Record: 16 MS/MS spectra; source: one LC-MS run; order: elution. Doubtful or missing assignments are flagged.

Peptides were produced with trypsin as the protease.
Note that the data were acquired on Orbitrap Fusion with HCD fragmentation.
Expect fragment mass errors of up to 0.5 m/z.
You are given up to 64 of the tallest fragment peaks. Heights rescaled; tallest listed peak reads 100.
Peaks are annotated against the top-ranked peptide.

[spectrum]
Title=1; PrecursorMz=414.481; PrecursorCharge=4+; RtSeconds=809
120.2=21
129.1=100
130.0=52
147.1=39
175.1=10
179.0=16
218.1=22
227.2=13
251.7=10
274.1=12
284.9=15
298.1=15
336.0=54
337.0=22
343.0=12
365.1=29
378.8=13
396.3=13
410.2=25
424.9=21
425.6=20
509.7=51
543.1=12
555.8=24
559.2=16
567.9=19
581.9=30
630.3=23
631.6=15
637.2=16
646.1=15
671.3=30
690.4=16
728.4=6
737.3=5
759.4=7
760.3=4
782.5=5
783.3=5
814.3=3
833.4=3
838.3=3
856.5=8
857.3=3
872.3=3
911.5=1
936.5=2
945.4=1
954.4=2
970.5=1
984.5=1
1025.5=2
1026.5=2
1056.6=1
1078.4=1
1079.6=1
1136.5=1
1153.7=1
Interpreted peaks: y1 +K = 147.1, y2 +A = 218.1, y3 +F = 365.1, y4^2+ +H = 251.7, y5 +G = 559.2, y6 +A = 630.3, y7 +E = 759.4, y8 +P = 856.5, y9 +K = 984.5, y10^2+ +T = 543.1, y13^2+ +N[Deamidated]RV = 728.4, y14^3+ +A = 509.7, b6 = 671.3, b6^2+ = 336.0, b9 +KPE = 1025.5, b12^2+ +AGH = 646.1, y1-18 = 129.1, y8-18 = 838.3, b3-17 = 298.1, parent-18^4+ = 410.2, F immonium = 120.2, y7 13C = 760.3
Possible identities:
* KAN[Deamidated]RVTKPEAGHFAK: 0.90
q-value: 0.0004

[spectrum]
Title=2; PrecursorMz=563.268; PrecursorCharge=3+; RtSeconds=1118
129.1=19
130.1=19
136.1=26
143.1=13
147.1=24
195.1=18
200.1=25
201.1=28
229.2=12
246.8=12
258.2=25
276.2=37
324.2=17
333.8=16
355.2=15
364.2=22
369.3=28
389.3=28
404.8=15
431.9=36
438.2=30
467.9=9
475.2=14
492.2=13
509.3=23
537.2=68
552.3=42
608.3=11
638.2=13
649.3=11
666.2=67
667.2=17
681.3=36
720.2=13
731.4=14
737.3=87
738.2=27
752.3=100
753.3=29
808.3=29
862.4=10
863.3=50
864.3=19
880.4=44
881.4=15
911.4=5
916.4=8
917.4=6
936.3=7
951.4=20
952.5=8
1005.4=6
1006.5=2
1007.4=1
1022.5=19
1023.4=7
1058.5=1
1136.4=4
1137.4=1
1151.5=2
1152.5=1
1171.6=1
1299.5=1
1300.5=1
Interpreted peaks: -
Possible identities: not identified

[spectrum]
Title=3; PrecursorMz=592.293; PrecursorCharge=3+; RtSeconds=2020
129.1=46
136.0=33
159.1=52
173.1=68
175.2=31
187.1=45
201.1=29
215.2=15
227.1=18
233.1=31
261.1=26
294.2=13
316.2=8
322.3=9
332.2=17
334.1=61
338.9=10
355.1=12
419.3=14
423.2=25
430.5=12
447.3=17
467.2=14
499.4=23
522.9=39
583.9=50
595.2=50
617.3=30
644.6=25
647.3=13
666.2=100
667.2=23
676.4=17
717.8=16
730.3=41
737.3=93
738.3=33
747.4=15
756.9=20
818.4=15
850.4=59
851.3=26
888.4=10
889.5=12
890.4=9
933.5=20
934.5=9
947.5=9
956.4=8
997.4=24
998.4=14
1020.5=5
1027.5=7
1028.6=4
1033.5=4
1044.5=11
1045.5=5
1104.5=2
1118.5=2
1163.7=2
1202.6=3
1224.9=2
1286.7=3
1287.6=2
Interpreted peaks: y1 +R = 175.2, y3 +IM = 419.3, y5 +KE = 676.4, y5^2+ = 338.9, y6 +A = 747.4, y7 +A = 818.4, y8 +E = 947.5, y9 +P = 1044.5, y9^2+ = 522.9, y11 +EI = 1286.7, b3^2+ +ERS = 187.1, b5 +DE = 617.3, b6 +I = 730.3, b8 +PE = 956.4, b9 +A = 1027.5, b3-18 = 355.1, b9 13C = 1028.6, y9 13C = 1045.5, y11 13C = 1287.6
Possible identities:
* ERSDEIPEAAKEIMR isolated at M+1: 0.90
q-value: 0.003

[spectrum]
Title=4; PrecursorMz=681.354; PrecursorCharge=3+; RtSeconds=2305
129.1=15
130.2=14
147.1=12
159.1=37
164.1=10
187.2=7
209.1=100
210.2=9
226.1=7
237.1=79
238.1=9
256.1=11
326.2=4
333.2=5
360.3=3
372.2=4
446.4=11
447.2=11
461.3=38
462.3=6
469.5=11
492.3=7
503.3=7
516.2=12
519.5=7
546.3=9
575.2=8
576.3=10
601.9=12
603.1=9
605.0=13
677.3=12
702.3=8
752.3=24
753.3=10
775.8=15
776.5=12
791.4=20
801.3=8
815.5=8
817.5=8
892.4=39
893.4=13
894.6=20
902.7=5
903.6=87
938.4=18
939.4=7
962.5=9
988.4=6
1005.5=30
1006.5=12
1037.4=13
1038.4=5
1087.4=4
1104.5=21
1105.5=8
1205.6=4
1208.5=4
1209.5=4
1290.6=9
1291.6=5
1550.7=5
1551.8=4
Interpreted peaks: y1 +K = 147.1, y3 +GR = 360.3, y4 +T = 461.3, y5 +N[Deamidated] = 576.3, y6 +T = 677.3, y7 +N = 791.4, y8 +T = 892.4, y9 +I = 1005.5, y9^2+ = 503.3, y10 +V = 1104.5, y11 +W = 1290.6, y13 +PY = 1550.7, y13^2+ = 775.8, y16^2+ +PGT = 903.6, b2 +HV = 237.1, b5 +PGT = 492.3, b7 +PY = 752.3, b8 +W = 938.4, b8^2+ = 469.5, b9 +V = 1037.4, b9^2+ = 519.5, y1-18 = 129.1, y9-17 = 988.4, y10-17 = 1087.4, y14-18^2+ = 817.5, y16-18^2+ = 894.6, a2 = 209.1, W immonium = 159.1, y4 13C = 462.3, b7 13C = 753.3, y8 13C = 893.4, b8 13C = 939.4, y9 13C = 1006.5, b9 13C = 1038.4, y10 13C = 1105.5, y11 13C = 1291.6, y13 13C = 1551.8
Possible identities:
* HVPGTPYWVITNTN[Deamidated]TGRK: 0.98
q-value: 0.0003

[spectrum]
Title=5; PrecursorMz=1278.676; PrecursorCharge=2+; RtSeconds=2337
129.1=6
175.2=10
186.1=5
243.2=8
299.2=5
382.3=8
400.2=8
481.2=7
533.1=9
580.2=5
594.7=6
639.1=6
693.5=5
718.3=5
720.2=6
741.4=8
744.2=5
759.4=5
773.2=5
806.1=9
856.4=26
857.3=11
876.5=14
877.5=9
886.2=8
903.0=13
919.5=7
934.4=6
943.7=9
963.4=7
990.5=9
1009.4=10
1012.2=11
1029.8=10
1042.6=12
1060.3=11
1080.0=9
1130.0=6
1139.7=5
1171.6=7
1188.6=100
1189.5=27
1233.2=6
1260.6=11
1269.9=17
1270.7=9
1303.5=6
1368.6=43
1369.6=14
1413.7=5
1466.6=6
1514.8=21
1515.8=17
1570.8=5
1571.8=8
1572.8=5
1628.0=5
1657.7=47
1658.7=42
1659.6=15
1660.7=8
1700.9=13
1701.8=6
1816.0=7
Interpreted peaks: y1 +R = 175.2, y5 = 533.1, y8 +PFV = 876.5, y9 +S = 963.4, y11 +PK = 1188.6, y14 +PND = 1514.8, y16 +SV = 1700.9, y17 +N[Deamidated] = 1816.0, y19^2+ +NK = 1029.8, b2 +AN = 186.1, b3 +I = 299.2, b4 +T = 400.2, b7 +VNK = 741.4, b8 +N[Deamidated] = 856.4, b10 +SV = 1042.6, b11 +P = 1139.7, b13 +ND = 1368.6, y11-17 = 1171.6, b4-18 = 382.3, b5-18 = 481.2, parent-18^2+ = 1269.9, b8 13C = 857.3, y8 13C = 877.5, y11 13C = 1189.5, b13 13C = 1369.6, y14 13C = 1515.8, y16 13C = 1701.8
Possible identities:
* ANITVNKN[Deamidated]SVPNDPKSPFVTSGIR: 0.98
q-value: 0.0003

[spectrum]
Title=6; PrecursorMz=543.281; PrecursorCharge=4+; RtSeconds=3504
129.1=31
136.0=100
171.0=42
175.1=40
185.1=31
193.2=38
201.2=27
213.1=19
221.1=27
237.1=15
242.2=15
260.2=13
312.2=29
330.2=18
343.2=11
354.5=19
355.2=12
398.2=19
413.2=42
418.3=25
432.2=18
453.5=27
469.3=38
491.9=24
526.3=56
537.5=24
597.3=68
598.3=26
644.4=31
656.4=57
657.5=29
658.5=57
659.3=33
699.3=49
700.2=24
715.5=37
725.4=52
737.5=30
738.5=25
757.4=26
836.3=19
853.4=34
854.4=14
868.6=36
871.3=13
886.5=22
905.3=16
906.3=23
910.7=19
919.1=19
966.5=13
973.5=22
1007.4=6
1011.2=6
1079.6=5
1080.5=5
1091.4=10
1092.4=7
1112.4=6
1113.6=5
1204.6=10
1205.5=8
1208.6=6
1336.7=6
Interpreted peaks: y1 +R = 175.1, y2 +H = 312.2, y3 +T = 413.2, y4 +L = 526.3, y5 +A = 597.3, y6 +Q = 725.4, y7 +Q = 853.4, y8 +L = 966.5, y9 +L = 1079.6, y10 +E = 1208.6, y11 +Q = 1336.7, y12^2+ +H = 737.5, y12^3+ = 491.9, y14^2+ +FN[Deamidated] = 868.6, y15^2+ +T = 919.1, b2 +LG = 171.0, b9 = 1091.4, b10 +L = 1204.6, y7-17 = 836.3, Y immonium = 136.0, y5 13C = 598.3, y7 13C = 854.4, b9 13C = 1092.4, b10 13C = 1205.5
Possible identities:
* LGYTFN[Deamidated]HQELLQQALTHR: 0.85
* LGYTFNHQ[Deamidated]ELLQQALTHR: 0.10
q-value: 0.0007

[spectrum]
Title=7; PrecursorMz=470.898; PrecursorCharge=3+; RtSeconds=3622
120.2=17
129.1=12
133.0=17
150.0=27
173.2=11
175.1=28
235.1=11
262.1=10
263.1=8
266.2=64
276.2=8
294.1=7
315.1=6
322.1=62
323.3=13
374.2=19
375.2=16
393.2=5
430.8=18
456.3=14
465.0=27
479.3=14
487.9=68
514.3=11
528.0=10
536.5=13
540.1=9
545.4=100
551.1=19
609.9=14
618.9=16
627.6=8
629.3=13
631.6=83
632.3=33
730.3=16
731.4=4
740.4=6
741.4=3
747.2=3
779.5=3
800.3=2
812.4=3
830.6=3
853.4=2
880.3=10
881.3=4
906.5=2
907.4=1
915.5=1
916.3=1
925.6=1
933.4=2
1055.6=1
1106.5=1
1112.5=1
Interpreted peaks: y2 +SR = 262.1, y4^2+ +RL = 266.2, y7^2+ +LTD = 430.8, y8^2+ +N = 487.9, y9^2+ +D = 545.4, b2 +[Carbamyl]-MF = 322.1, b4 +DN = 551.1, b4^2+ = 276.2, b7 +LTD = 880.3, y4-17 = 514.3, y5-17 = 629.3, y6-17 = 730.3, y9-18^2+ = 536.5, a2 = 294.1, y1 or b1 = 175.1, y6^2+ or b6-18^2+ = 374.2, b10-18^2+ or y10-18^2+ = 609.9, b10^2+ or y10^2+ = 618.9, parent-18^3+ = 465.0, F immonium = 120.2, y6-17 13C = 731.4, b7 13C = 881.3
Possible identities:
* [Carbamyl]-MFDNLTDRLSR: 0.90
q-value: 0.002

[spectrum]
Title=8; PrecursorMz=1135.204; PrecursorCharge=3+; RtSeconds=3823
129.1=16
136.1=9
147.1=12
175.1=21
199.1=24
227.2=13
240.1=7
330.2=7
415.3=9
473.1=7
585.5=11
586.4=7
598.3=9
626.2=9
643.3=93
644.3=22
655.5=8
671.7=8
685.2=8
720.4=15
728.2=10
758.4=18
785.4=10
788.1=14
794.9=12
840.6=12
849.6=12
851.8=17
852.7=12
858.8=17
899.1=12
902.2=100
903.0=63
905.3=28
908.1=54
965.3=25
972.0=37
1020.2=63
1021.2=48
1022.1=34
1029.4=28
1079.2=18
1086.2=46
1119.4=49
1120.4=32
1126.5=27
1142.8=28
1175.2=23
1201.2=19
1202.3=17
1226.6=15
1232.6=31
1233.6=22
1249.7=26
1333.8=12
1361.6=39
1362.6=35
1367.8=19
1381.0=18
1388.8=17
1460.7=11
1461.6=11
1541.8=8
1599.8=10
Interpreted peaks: y1 +R = 175.1, y5 = 643.3, y6 +D = 758.4, y7 +F = 905.3, y8 +D = 1020.2, y9 +V = 1119.4, y10 +L = 1232.6, y11 +E = 1361.6, y12 +V = 1460.7, y22^2+ = 1333.8, b8 = 965.3, b15^2+ = 908.1, b16^2+ +Q = 972.0, b18^2+ +VE = 1086.2, b19^2+ +L = 1142.8, b21^2+ +VD = 1249.7, b23^2+ +FD = 1381.0, y5-17 = 626.2, b15-18^2+ = 899.1, a2 = 199.1, b2 or b4^2+ = 227.2, b12^2+ or b6-17 = 720.4, y13^2+ or b20^3+ = 794.9, y5 13C = 644.3, y8 13C = 1021.2, y9 13C = 1120.4, y10 13C = 1233.6, y11 13C = 1362.6, y12 13C = 1461.6
Possible identities:
* LLPERKEVEETDEMDQVELVDFDPNQER isolated at M+1: 0.90
Organism: Mus musculus

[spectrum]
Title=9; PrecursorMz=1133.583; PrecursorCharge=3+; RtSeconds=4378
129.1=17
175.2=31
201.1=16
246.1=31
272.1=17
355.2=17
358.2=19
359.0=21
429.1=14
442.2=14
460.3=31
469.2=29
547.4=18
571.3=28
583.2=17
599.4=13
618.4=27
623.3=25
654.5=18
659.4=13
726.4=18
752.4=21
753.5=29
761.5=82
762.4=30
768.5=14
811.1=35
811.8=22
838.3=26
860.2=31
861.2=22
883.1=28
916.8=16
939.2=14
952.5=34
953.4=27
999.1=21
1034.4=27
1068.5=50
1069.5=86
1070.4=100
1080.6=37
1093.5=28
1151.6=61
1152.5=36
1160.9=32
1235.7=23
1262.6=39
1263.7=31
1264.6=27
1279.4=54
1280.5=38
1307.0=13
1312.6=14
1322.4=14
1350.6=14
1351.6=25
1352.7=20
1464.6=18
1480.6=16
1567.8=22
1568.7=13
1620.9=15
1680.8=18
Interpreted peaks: y1 +R = 175.2, y2 +A = 246.1, y4 +TL = 460.3, y5 +Y = 623.3, y7 +SQ = 838.3, y8 +N = 952.5, y9 +Q = 1080.6, y10 +A = 1151.6, y11 +Q = 1279.4, y12 +A = 1350.6, y17^2+ = 939.2, b3 +RVV = 355.2, b4 +N = 469.2, b7 +PSD = 768.5, b10 +DPI = 1093.5, b10^2+ = 547.4, b12 +AA = 1235.7, b12^2+ = 618.4, b15^2+ +SQA = 761.5, b16 +V = 1620.9, b16^2+ = 811.1, b17^2+ +V = 860.2, b18^2+ +L = 916.8, y11-17 = 1262.6, b30-18^2+ = 1567.8, a1 = 129.1, b8^2+ or y4-18 = 442.2, y8 13C = 953.4, y10 13C = 1152.5, y11-17 13C = 1263.7, y11 13C = 1280.5
Possible identities:
* RVVNPSDDPIAASQAVVLSQAQAQNSQYTLAR isolated at M+1: 0.30
* RVVNPSDDPIAASQAVVLSQAQ[Deamidated]AQNSQYTLAR: 0.25
* RVVNPSDDPIAASQAVVLSQ[Deamidated]AQAQNSQYTLAR: 0.15
* RVVNPSDDPIAASQAVVLSQAQAQN[Deamidated]SQYTLAR: 0.05

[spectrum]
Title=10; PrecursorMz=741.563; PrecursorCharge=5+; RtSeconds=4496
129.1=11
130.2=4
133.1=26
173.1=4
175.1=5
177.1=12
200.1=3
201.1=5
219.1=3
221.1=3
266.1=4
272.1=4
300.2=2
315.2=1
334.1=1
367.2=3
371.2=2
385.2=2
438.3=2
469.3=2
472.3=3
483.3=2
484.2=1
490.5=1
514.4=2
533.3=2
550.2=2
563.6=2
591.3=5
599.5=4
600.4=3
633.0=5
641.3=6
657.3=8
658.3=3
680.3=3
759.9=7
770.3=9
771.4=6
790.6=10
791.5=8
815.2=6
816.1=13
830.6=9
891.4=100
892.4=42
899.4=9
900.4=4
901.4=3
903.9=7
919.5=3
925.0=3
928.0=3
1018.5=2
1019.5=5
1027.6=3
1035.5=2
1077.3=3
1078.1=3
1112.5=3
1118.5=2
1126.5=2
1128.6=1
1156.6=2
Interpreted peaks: y1 +R = 175.1, y2 +P = 272.1, y4 +SL = 472.3, y6 +GQ = 657.3, y7 +L = 770.3, y8 +E = 899.4, y9 +K = 1027.6, y9^2+ = 514.4, y15^2+ = 830.6, b2 +AG = 129.1, b3 +H = 266.1, b10 = 1112.5, b17^2+ = 903.9, y6 13C = 658.3, y8 13C = 900.4
Possible identities:
* AGHTAQVNWFHAAENGDVHAFADEVKELGQSLPR isolated at M+2: 0.55
* AGHTAQVNWFHAAEN[Deamidated]GDVHAFADEVKELGQSLPR isolated at M+1: 0.45

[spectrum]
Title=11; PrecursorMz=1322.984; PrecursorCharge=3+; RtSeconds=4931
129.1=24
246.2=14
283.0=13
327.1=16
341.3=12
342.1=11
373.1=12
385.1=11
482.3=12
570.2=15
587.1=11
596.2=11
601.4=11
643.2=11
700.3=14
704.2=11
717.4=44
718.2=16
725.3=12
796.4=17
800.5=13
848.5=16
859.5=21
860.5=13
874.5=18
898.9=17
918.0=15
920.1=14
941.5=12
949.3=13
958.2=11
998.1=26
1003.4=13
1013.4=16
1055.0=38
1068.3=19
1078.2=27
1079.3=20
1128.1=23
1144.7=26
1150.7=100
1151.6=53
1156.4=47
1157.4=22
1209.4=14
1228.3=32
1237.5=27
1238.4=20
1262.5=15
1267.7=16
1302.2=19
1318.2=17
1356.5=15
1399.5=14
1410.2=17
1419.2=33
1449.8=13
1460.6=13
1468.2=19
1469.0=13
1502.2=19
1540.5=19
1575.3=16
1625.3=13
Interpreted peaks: y7 = 717.4, y11 = 1150.7, y16^2+ = 848.5, y20^2+ = 1055.0, y27^2+ = 1419.2, y31^2+ = 1625.3, b6 = 587.1, b14 = 1460.6, y1-18 = 129.1, y27-18^2+ = 1410.2, b4-18 = 327.1, b6-17 = 570.2, b7-18 or y7-17 = 700.3, y11 13C = 1151.6
Possible identities:
* SSIGQNMVTIVQSN[Deamidated]GNLDPVESPEGYVAFSKPTEVSGK: 0.60
* SSIGQNMVTIVQSNGNLDPVESPEGYVAFSKPTEVSGK isolated at M+1: 0.15
* SSIGQNMVTIVQSNGN[Deamidated]LDPVESPEGYVAFSKPTEVSGK: 0.10
* SSIGQNMVTIVQ[Deamidated]SNGNLDPVESPEGYVAFSKPTEVSGK: 0.05
Organism: Mus musculus

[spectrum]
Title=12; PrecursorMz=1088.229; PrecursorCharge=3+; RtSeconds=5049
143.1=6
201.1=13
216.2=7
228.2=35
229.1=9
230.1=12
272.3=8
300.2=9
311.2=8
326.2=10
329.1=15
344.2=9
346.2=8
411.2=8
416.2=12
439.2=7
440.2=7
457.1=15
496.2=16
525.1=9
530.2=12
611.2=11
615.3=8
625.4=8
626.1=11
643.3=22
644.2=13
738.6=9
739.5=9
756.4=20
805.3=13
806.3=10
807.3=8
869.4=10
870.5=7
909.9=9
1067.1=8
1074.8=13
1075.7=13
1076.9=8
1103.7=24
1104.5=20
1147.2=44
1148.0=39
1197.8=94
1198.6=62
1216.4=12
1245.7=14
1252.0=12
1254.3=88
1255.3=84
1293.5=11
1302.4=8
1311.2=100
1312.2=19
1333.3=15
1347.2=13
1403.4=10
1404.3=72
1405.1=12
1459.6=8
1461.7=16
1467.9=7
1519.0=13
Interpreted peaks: -
Possible identities: none found

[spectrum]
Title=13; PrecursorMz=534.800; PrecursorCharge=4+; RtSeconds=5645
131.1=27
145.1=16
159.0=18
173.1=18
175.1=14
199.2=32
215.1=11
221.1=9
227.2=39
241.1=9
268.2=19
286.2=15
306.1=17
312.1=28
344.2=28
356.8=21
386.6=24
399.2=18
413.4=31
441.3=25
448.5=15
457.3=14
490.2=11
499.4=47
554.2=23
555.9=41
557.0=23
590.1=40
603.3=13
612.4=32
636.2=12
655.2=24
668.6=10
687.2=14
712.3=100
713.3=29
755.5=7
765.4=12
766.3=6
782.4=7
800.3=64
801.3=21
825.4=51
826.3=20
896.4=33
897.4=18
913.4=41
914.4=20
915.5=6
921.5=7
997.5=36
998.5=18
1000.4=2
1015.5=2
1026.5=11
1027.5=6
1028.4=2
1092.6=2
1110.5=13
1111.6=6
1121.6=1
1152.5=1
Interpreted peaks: y1 +R = 175.1, y2 +H = 312.1, y3 +E = 441.3, y4 +I = 554.2, y5 +T = 655.2, y6 +G = 712.3, y6^2+ = 356.8, y7 +L = 825.4, y7^2+ = 413.4, y8 +A = 896.4, y9 +T = 997.5, y9^2+ = 499.4, y10 +L = 1110.5, y10^2+ = 555.9, y11^2+ +L = 612.4, b2 +SA = 159.0, b6 = 590.1, b7 +P = 687.2, b7^2+ = 344.2, b8 +I = 800.3, b9 +L = 913.4, b9^2+ = 457.3, b10 +L = 1026.5, y11-18^2+ = 603.3, b8-18 = 782.4, b11-18 = 1121.6, y3^2+ or b5-18^2+ = 221.1, y6 13C = 713.3, b8 13C = 801.3, y7 13C = 826.3, y8 13C = 897.4, b9 13C = 914.4, y9 13C = 998.5, b10 13C = 1027.5, y10 13C = 1111.6
Possible identities:
* SAN[Deamidated]KGMPILLLTALGTIEHR: 0.95
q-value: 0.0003

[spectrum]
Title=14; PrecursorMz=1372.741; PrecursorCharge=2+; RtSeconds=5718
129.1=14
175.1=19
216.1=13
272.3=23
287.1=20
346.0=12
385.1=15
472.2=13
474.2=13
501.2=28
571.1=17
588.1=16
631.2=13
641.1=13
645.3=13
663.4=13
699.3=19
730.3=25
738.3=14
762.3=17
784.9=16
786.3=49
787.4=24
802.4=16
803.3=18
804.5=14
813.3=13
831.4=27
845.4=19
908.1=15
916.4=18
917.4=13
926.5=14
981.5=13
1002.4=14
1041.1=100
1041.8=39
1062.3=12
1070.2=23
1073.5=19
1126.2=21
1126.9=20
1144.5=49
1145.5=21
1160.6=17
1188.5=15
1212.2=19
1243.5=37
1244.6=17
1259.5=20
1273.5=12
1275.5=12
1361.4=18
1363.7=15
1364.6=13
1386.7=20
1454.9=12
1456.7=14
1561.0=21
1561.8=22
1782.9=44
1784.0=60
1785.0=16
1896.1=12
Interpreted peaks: y6 = 730.3, y7 +N[Deamidated] = 845.4, y8 +A = 916.4, y10 +VE = 1144.5, y11 +E = 1273.5, y12 +I = 1386.7, y16 = 1782.9, y17 +I = 1896.1, y19^2+ +VS = 1041.8, y20^2+ +G = 1070.2, b7 = 762.3, b12 = 1259.5, y14-18^2+ = 784.9, b5-18 = 588.1, b6-18 = 645.3, b8-18 = 831.4, parent-18^2+ = 1363.7, y8 13C = 917.4, y10 13C = 1145.5, y16 13C = 1784.0
Possible identities:
* IFTEDGVSIPVTVIEVEAN[Deamidated]RVTQVK: 0.90
* IFTEDGVSIPVTVIEVEANRVTQ[Deamidated]VK: 0.10
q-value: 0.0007

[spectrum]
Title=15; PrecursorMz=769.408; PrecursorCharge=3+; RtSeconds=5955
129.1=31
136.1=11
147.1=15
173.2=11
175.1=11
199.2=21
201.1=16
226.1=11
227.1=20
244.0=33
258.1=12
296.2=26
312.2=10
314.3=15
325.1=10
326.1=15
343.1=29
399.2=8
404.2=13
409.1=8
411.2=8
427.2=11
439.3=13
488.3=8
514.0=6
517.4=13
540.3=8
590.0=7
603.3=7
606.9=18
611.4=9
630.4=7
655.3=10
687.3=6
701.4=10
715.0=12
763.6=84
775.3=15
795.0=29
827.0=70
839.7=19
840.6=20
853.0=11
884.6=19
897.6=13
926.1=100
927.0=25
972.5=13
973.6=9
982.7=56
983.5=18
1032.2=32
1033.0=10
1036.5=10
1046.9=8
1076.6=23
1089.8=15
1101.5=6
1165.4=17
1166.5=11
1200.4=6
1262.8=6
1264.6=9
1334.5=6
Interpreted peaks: y1 +K = 147.1, y3 +KE = 404.2, y4 +I = 517.4, y5 +I = 630.4, y6 +A = 701.4, y7^2+ +D = 409.1, y9 +FI = 1076.6, y15^2+ = 897.6, y16^2+ +G = 926.1, y17^2+ +L = 982.7, y18^2+ +V = 1032.2, y19^2+ +D = 1089.8, b2 +QD = 244.0, b3 +V = 343.1, y1-18 = 129.1, y2-18 = 258.1, b2-18 = 226.1, b3-18 = 325.1, b3-17 = 326.1, b11-18^2+ = 606.9, parent-18^3+ = 763.6
Possible identities:
* QDVLGDLMSRN[Deamidated]FIDAIIKEK: 0.80
* QDVLGDLMSR[Deamidated]NFIDAIIKEK: 0.10

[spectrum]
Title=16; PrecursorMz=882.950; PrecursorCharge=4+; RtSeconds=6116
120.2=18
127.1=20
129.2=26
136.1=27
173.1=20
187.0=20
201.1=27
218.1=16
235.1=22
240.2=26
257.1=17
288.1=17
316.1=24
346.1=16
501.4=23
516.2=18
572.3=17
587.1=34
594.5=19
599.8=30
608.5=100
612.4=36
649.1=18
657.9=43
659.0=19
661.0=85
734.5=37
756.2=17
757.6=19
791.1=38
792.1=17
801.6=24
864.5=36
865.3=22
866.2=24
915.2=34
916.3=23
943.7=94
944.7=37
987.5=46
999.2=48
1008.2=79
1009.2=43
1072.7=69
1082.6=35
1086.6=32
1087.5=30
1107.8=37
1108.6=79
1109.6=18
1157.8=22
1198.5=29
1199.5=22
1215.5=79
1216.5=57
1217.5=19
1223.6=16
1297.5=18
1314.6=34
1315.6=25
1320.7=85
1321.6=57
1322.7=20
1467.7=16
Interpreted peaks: y2 +AK = 218.1, y3 +Q = 346.1, y6 +GAL = 587.1, y8 +TL = 801.6, y10 +AD = 987.5, y11 +V = 1086.6, y12 +H = 1223.6, y12^2+ = 612.4, y13 +P = 1320.7, y13^2+ = 661.0, y14 +F = 1467.7, y14^2+ = 734.5, y15^2+ +L = 791.1, y16^2+ +F = 864.5, y17^2+ +T = 915.2, y18^2+ +G = 943.7, y19^2+ +E = 1008.2, y20^2+ +E = 1072.7, y21^2+ +A = 1107.8, y22^2+ +V = 1157.8, b9 = 1215.5, b9^2+ = 608.5, b10 +V = 1314.6, b10^2+ = 657.9, y2-17 = 201.1, b9-17 = 1198.5, b10-17 = 1297.5, a2 = 257.1, Y immonium = 136.1, b9-17 13C = 1199.5, b9 13C = 1216.5, b10 13C = 1315.6, y13 13C = 1321.6
Possible identities:
* K[Carbamyl]LFDRYYGEVAEEGTFLFPHVADTLGALQAK: 0.85